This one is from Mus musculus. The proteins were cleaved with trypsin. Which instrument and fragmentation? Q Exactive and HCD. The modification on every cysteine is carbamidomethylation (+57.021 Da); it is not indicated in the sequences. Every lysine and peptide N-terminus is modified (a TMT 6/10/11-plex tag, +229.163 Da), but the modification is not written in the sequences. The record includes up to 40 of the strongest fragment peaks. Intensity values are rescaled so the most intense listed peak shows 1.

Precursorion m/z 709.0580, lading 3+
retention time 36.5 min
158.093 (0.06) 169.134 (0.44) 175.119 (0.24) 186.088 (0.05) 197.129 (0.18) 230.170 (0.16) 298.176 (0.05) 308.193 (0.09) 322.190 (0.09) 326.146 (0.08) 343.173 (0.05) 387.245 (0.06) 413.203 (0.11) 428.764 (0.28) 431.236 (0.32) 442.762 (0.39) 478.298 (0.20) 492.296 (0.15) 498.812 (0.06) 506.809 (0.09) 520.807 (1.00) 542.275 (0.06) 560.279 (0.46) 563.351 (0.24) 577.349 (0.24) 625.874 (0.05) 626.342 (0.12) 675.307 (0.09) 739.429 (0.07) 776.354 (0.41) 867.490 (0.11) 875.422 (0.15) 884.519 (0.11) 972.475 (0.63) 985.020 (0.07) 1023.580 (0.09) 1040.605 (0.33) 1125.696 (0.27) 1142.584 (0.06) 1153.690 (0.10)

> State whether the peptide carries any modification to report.
No modifications to list.

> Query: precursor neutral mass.
2124.152 Da = 3 × (m/z − 1.00728).

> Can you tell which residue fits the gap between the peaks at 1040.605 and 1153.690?
They sit 113.085 apart, and that matches leucine or isoleucine (L/I) (residue mass 113.084).

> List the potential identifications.
QRELQVGIPVTDEAGQR (prob. 99%)

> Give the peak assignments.
b7++ (520.81), y9 (972.48), y5 (560.28), PV-CO internal (169.13), y7 (776.35), b5++ (442.76), b7 (1040.61), y4 (431.24), a8 (1125.70), b8++ (577.35), y1 (175.12), PV internal (197.13), intact tag (230.17), y8 (875.42), b6++ (492.30), b3-NH3 (626.34), PVTD internal (413.20), b5 (884.52), b5-NH3 (867.49), b8 (1153.69), b3++ (322.19), b7-NH3 (1023.58), y6 (675.31), b4-NH3 (739.43), y1-NH3 (158.09), y11 (1142.58), GQ internal (186.09), PVT internal (298.18), b9++ (625.87), y3-NH3 (343.17)

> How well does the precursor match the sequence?
The theoretical m/z is 709.0569, which gives an error of +1.5 ppm.

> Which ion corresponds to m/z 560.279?
Identity of m/z 560.279: y5 - the last 5 residues (EAGQR), charge 1+.